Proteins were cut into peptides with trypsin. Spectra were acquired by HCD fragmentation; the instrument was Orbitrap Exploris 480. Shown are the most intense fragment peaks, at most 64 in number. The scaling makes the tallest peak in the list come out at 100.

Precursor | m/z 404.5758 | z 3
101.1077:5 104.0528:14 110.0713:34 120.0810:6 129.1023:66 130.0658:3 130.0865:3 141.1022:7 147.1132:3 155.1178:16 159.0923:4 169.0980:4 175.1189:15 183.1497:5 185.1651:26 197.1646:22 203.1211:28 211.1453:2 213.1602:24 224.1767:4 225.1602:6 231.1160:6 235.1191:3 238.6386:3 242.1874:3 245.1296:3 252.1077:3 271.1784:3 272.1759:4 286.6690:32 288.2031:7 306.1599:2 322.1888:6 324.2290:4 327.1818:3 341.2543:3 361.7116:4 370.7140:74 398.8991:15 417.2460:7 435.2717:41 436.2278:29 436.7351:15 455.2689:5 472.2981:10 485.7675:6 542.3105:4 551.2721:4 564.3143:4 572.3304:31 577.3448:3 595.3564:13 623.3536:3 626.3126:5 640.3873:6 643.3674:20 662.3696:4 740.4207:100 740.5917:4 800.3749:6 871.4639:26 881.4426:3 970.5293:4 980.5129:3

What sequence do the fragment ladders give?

The neutral mass of the precursor (m/z 404.5758, 3+) is 1210.706 Da.

The y ladder begins at 19.018 (water plus a proton) and is read from the C-terminus:
y1 175.1189: +156.1011 = R
y2 288.2031: +113.0842 = L/I
y3 435.2717: +147.0686 = F
y4 572.3304: +137.0587 = H
y5 643.3674: +71.0370 = A
y6 740.4207: +97.0533 = P
y7 871.4639: +131.0432 = M
y8 970.5293: +99.0654 = V
Delta (MH+ - last y): 241.18 = maybe K + L/I; order not shown

Starting from a proton (1.007), the b series reads from the N-terminus:
b2 242.1874: +241.1801 = maybe K + L/I; order not shown
b3 341.2543: +99.0669 = V
b4 472.2981: +131.0438 = M
b6 640.3873: +168.0892 = maybe A + P; order not shown

The steps fix [241.1801]VMPAHFLR, where a mass stands for residues that they leave open. Read L as L or I.

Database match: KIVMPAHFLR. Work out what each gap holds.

241.1801: KI, 241.179 by calculation
Total: 1210.701 Da calculated, 1210.706 Da from the precursor.

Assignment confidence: 99%
Identified fragments: 740.42 -> y6, 370.71 -> y6++, 435.27 -> y3, 110.07 -> immonium H, 286.67 -> y4++, 572.33 -> y4, 203.12 -> VM-CO internal, 871.46 -> y7, 185.17 -> IV-CO internal, 213.16 -> IV internal, 643.37 -> y5, 398.90 -> precursor-NH3+++, 175.12 -> y1, 104.05 -> immonium M, 472.30 -> b4, 141.10 -> PA-CO internal, 288.20 -> y2, 225.16 -> b2-NH3, 231.12 -> VM internal, 120.08 -> immonium F, 640.39 -> b6, 485.77 -> y8++, 322.19 -> y5++, 455.27 -> b4-NH3, 101.11 -> a1, 169.10 -> PA internal, 542.31 -> y9++, 324.23 -> b3-NH3, 970.53 -> y8, 224.18 -> b2-H2O, 623.35 -> b6-NH3, 341.25 -> b3, 242.19 -> b2, 271.18 -> y2-NH3